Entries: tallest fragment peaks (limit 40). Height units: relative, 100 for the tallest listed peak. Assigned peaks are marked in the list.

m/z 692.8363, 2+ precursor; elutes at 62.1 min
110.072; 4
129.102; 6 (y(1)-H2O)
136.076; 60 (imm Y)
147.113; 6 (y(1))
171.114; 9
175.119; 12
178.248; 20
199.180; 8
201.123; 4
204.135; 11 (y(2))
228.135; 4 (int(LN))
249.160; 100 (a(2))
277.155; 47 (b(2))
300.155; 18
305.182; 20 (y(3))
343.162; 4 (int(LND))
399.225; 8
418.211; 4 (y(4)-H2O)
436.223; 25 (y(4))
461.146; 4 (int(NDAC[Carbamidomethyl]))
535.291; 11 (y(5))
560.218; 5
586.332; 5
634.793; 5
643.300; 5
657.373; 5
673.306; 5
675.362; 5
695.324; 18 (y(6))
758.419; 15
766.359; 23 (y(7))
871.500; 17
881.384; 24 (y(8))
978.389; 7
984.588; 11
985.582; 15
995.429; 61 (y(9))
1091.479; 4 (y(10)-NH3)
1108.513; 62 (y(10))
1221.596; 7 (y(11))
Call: YLLNDAC[Carbamidomethyl]VMTGK
Conf.: 99%
Theoretical neutral mass: 1383.6527 Da | Mass error: +3.9 ppm | Share of listed intensity explained: 73% | Bonds covered: 11 of 11 | Observed mass: 1383.658 Da
Apparently also in the isolation window: VAEVIITASGGPLR [z=2] - 171.114 -> b(2), 175.119 -> y(1), 300.155 -> b(3), 399.225 -> b(4), 586.332 -> y(6), 657.373 -> y(7), 758.419 -> y(8), 871.500 -> y(9), 984.588 -> y(10)

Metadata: In terms of species, the sample is from Moorella thermoacetica ATCC 39073. The sample: strain: ATCC 39073. Protease used: trypsin. Instrument = Orbitrap Fusion Lumos; fragmentation = HCD.